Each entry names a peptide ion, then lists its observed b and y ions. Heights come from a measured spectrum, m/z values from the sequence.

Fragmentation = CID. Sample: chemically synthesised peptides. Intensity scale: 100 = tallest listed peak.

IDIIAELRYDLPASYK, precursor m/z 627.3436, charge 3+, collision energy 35
199.108; 1% (y3^2)
229.118; 9% (b2)
283.153; 1% (y5^2)
342.202; 13% (b3)
455.286; 7% (b4)
462.779; 7% (b8^2)
468.245; 1% (y4)
526.324; 4% (b5)
544.311; 3% (b9^2)
556.790; 7% (y9^2)
565.298; 11% (y5)
601.824; 7% (b10^2)
613.332; 15% (y10^2)
655.366; 3% (b6)
658.366; 4% (b11^2)
678.382; 21% (y6)
713.372; 61% (y12^2)
742.411; 1% (b13^2)
768.450; 2% (b7)
769.914; 76% (y13^2)
793.409; 4% (y7)
826.456; 100% (y14^2)
883.970; 31% (y15^2)
956.472; 7% (y8)
1202.642; 2% (b10)

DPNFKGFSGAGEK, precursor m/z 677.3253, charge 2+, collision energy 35
333.177; 6% (y3)
404.214; 2% (y4)
447.211; 2% (b8^2)
461.235; 5% (y5)
514.264; 3% (y10^2)
548.267; 7% (y6)
571.285; 40% (y11^2)
602.293; 25% (b5)
604.273; 2% (b12^2)
619.812; 100% (y12^2)
659.315; 27% (b6)
695.336; 7% (y7)
752.357; 53% (y8)
806.383; 4% (b7)
893.415; 5% (b8)
950.437; 3% (b9)
1021.474; 8% (b10)
1078.495; 2% (b11)
1141.564; 3% (y11)
1207.538; 4% (b12)

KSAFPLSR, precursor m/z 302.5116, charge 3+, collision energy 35
175.119; 7% (y1)
217.624; 7% (b4^2)
236.648; 100% (y4^2)
262.151; 54% (y2)
266.150; 35% (b5^2)
287.171; 14% (b3)
310.182; 1% (y5^2)
322.692; 14% (b6^2)
366.208; 1% (b7^2)
375.235; 37% (y3)
389.216; 2% (y7^2)
434.240; 65% (b4)
472.288; 21% (y4)
531.293; 13% (b5)

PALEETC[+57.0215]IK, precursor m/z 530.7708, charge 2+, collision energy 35
169.097; 30% (b2)
260.197; 8% (y2)
261.141; 1% (y4^2)
282.181; 21% (b3)
411.224; 17% (b4)
420.228; 8% (y3)
446.726; 6% (y7^2)
521.275; 77% (y4)
540.266; 6% (b5)
641.314; 3% (b6)
650.318; 44% (y5)
779.360; 62% (y6)
801.345; 10% (b7)
892.444; 100% (y7)
914.429; 14% (b8)
963.482; 31% (y8)

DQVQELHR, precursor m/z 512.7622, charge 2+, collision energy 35
175.119; 15% (y1)
244.093; 65% (b2)
312.178; 31% (y2)
341.685; 2% (y5^2)
343.161; 18% (b3)
391.219; 30% (y6^2)
425.262; 28% (y3)
455.249; 38% (y7^2)
471.220; 6% (b4)
554.305; 47% (y4)
600.262; 9% (b5)
682.363; 100% (y5)
713.346; 6% (b6)
781.432; 67% (y6)
850.405; 20% (b7)

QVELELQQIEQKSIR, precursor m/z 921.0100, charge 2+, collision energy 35
375.235; 33% (y3)
503.330; 33% (y4)
621.862; 22% (y10^2)
631.389; 78% (y5)
686.383; 11% (y11^2)
712.388; 11% (b6)
742.925; 44% (y12^2)
760.431; 100% (y6)
807.446; 89% (y13^2)
840.446; 22% (b7)
873.515; 56% (y7)
1001.574; 67% (y8)
1081.589; 22% (b9)
1129.632; 89% (y9)
1210.631; 22% (b10)
1242.716; 78% (y10)
1338.690; 11% (b11)
1371.759; 33% (y11)
1484.843; 22% (y12)
1613.886; 11% (y13)
1666.901; 11% (b14)

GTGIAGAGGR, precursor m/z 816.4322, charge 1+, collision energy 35
289.162; 20% (y3)
329.182; 22% (b4)
360.199; 10% (y4)
400.219; 100% (b5)
417.220; 61% (y5)
457.241; 22% (b6)
488.258; 47% (y6)
528.278; 33% (b7)
585.299; 16% (b8)
601.342; 39% (y7)
642.321; 31% (b9)
658.363; 90% (y8)
759.411; 45% (y9)

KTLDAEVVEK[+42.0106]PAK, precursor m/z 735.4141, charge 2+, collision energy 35
218.150; 2% (y2)
230.150; 5% (b2)
315.203; 44% (y3)
329.674; 5% (b6^2)
343.234; 7% (b3)
357.213; 9% (y6^2)
379.208; 1% (b7^2)
406.747; 3% (y7^2)
428.742; 6% (b8^2)
458.261; 60% (b4)
471.269; 3% (y8^2)
485.308; 84% (y4)
493.264; 4% (b9^2)
506.787; 6% (y9^2)
529.298; 23% (b5)
564.301; 7% (y10^2)
578.316; 16% (b10^2)
614.351; 60% (y5)
626.843; 5% (b11^2)
658.341; 30% (b6)
662.361; 15% (b12^2)
671.367; 82% (y12^2)
713.419; 91% (y6)
757.409; 19% (b7)
812.488; 82% (y7)
856.477; 31% (b8)
941.530; 59% (y8)
985.520; 56% (b9)
1012.567; 100% (y9)
1127.594; 37% (y10)
1155.626; 67% (b10)
1240.678; 58% (y11)
1252.678; 2% (b11)
1323.715; 48% (b12)
1341.726; 61% (y12)

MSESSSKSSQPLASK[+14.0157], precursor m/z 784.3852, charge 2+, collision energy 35
248.160; 6% (y2)
319.198; 13% (y3)
348.122; 2% (b3)
432.282; 5% (y4)
435.154; 1% (b4)
520.222; 2% (b10^2)
522.186; 4% (b5)
523.796; 7% (y10^2)
529.334; 52% (y5)
567.312; 8% (y11^2)
609.218; 3% (b6)
610.828; 54% (y12^2)
625.290; 3% (b12^2)
657.393; 18% (y6)
675.349; 25% (y13^2)
718.865; 31% (y14^2)
737.313; 11% (b7)
744.425; 31% (y7)
824.345; 14% (b8)
831.457; 100% (y8)
911.378; 5% (b9)
959.552; 28% (y9)
1039.436; 19% (b10)
1046.584; 33% (y10)
1133.616; 18% (y11)
1220.648; 8% (y12)
1249.573; 5% (b12)
1320.610; 6% (b13)
1349.691; 2% (y13)
1407.642; 4% (b14)

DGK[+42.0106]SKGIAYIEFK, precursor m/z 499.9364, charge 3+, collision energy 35
147.113; 2% (y1)
172.084; 1% (b3^2)
173.056; 2% (b2)
215.600; 1% (b4^2)
268.658; 7% (y4^2)
279.648; 2% (b5^2)
294.181; 27% (y2)
343.161; 12% (b3)
350.189; 22% (y5^2)
364.701; 18% (b7^2)
385.708; 34% (y6^2)
400.219; 20% (b8^2)
423.224; 18% (y3)
430.193; 6% (b4)
442.250; 14% (y7^2)
470.761; 5% (y8^2)
481.751; 100% (b9^2)
534.808; 10% (y9^2)
536.308; 50% (y4)
538.293; 12% (b10^2)
558.288; 9% (b5)
578.324; 43% (y10^2)
602.814; 26% (b11^2)
615.310; 15% (b6)
663.377; 19% (y11^2)
676.348; 6% (b12^2)
691.888; 26% (y12^2)
699.371; 57% (y5)
728.394; 19% (b7)
770.408; 66% (y6)
799.431; 12% (b8)
940.514; 3% (y8)
962.494; 4% (b9)

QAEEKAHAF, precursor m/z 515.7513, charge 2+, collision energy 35
166.086; 33% (y1)
200.103; 26% (b2)
237.123; 37% (y2)
287.161; 11% (y5^2)
329.146; 33% (b3)
351.682; 41% (y6^2)
374.182; 26% (y3)
397.693; 33% (b7^2)
433.212; 100% (b8^2)
445.219; 30% (y4)
451.722; 48% (y8^2)
458.188; 15% (b4)
573.314; 26% (y5)
586.283; 7% (b5)
657.320; 4% (b6)
702.357; 52% (y6)
794.379; 33% (b7)
831.400; 56% (y7)

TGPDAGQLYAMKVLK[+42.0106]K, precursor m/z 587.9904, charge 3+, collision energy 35
442.193; 12% (b5)
529.371; 19% (y4)
632.378; 6% (y10^2)
660.889; 50% (y11^2)
696.408; 50% (y12^2)
753.921; 37% (y13^2)
802.447; 100% (y14^2)
830.958; 25% (y15^2)

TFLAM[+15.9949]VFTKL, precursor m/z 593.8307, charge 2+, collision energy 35
249.123; 20% (b2)
260.197; 13% (y2)
361.245; 12% (y3)
362.207; 11% (b3)
377.712; 5% (y6^2)
433.245; 11% (b4)
469.773; 19% (y8^2)
508.313; 12% (y4)
528.283; 100% (b9^2)
543.307; 4% (y9^2)
580.280; 11% (b5)
607.381; 5% (y5)
679.348; 34% (b6)
754.417; 9% (y6)
825.454; 29% (y7)
826.417; 40% (b7)
927.464; 55% (b8)
938.538; 52% (y8)
1055.559; 22% (b9)

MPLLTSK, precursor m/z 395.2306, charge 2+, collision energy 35
229.101; 4% (b2)
281.184; 2% (y5^2)
329.710; 49% (y6^2)
335.193; 4% (y3)
342.185; 5% (b3)
448.277; 6% (y4)
455.269; 2% (b4)
561.361; 23% (y5)
658.413; 100% (y6)